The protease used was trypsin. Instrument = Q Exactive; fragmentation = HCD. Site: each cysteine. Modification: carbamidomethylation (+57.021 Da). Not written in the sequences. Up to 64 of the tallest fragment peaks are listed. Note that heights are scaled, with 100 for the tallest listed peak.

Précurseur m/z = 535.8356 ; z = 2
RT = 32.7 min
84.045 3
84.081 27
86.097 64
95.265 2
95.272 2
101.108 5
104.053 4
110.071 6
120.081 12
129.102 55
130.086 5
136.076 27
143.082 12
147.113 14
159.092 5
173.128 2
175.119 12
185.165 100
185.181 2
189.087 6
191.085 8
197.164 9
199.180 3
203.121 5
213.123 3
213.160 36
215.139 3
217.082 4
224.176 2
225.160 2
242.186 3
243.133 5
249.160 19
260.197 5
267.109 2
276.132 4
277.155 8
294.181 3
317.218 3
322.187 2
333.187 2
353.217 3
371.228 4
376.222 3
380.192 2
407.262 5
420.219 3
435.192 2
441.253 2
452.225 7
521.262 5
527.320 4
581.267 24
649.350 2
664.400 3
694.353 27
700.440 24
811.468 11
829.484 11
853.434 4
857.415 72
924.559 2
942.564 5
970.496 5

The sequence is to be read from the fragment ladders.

With m/z 535.8356 and charge 2+, the precursor has a neutral mass of 1069.657 Da.

y ladder, read from the C-terminal end, beginning with water plus a proton (19.018):
y1 147.113: +128.095 = K
y2 260.197: +113.084 = L/I
y3 407.262: +147.065 = F
y(n) 700.440: +293.178 = possibly H + R
y(n) 829.484: +129.044 = E
y(n) 942.564: +113.080 = L/I
From the last y ion to the intact peptide (MH+): 128.10 = K

b series from the N-terminal end, starting value H+ (1.007):
b2 242.186: +241.179 = possibly K + L/I
b3 371.228: +129.042 = E
b(n) 664.400: +293.172 = possibly H + R
b(n) 811.468: +147.068 = F
b(n) 924.559: +113.091 = L/I
Gap from the last b ion to MH+ - H2O: 128.09 = K

Result: KLE[gap 293.172]FLK, incomplete where a mass is shown. L = Leu or Ile.

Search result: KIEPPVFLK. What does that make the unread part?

293.172: PPV, 293.174 by calculation
The whole peptide comes to 1069.654 Da, against 1069.657 measured.

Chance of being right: 0.99
Peak identities:
Imm-L/I 86.097
y1-H2O 129.102
Imm-K-NH3 84.081
y6 700.440
y1 147.113
Imm-F 120.081
y7 829.484
b7 811.468
y8 942.564
y3 407.262
y2 260.197
y1-NH3 130.086
a1 101.108
b3 371.228
prec-NH3++ 527.320
b2 242.186
int. PPV 294.181
b6 664.400
b3-H2O 353.217
Imm-E-H2O 84.045
b2-NH3 225.160
b8 924.559
int. PPVF 441.253
b2-H2O 224.176
Probable second peptide in the scan: VIYLENYR, charge 2, m/z 535.29; its peaks: y1 175.119, b2 213.160, b3 376.222, y3 452.225, y4 581.267, y5 694.353, y6 857.415, y7 970.496